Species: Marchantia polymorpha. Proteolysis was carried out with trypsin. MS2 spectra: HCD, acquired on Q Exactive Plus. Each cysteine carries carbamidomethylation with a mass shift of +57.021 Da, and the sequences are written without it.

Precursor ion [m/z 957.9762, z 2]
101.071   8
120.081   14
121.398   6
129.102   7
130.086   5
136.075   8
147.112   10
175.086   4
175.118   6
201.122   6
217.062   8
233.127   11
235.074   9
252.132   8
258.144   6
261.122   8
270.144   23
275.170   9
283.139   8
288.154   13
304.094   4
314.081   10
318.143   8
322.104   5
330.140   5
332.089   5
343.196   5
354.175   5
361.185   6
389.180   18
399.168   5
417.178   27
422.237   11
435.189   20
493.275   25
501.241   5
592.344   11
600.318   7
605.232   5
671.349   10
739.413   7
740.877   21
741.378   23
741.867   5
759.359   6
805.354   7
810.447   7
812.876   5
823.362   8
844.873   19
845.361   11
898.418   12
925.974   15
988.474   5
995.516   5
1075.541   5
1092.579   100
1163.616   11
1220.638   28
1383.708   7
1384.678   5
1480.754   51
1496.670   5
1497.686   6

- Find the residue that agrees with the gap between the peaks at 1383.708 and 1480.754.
  The separation is 97.046, consistent with proline (P) at residue mass 97.053.

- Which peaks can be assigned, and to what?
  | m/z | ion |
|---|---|
| 147.112 | y1 |
| 275.170 | y2 |
| 422.237 | y3 |
| 493.275 | y4 |
| 592.344 | y5 |
| 739.413 | y6 |
| 810.447 | y7 |
| 1092.579 | y10 |
| 1163.616 | y11 |
| 1220.638 | y12 |
| 1383.708 | y13 |
| 1480.754 | y14 |
| 740.877 | y14++ |
| 201.122 | b2 |
| 288.154 | b3 |
| 435.189 | b4 |
| 823.362 | b8 |
| 129.102 | y1-H2O |
| 130.086 | y1-NH3 |
| 258.144 | y2-NH3 |
| 270.144 | b3-H2O |
| 417.178 | b4-H2O |
| 759.359 | b8-CH4SO |
| 805.354 | b8-H2O |
| 925.974 | prec-CH4SO++ |
| 217.062 | internal SM[+15.9949]-H2O |
| 233.127 | internal PY-CO |
| 235.074 | internal SM[+15.9949] |
| 261.122 | internal PY |
| 283.139 | internal PGQ |
| 304.094 | internal SSM[+15.9949]-H2O |
| 318.143 | internal PYG |
| 322.104 | internal SSM[+15.9949] |
| 354.175 | internal APGQ |
| 389.180 | internal PYGA |
| 501.241 | internal PGQAF |
| 101.071 | imm(Q) |
| 120.081 | imm(F) |
| 136.075 | imm(Y) |
| 741.378 | y14++ 13C |

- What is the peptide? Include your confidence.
  LSSM[+15.9949]PYGAPGQAFVAFQK
Conf.: 99%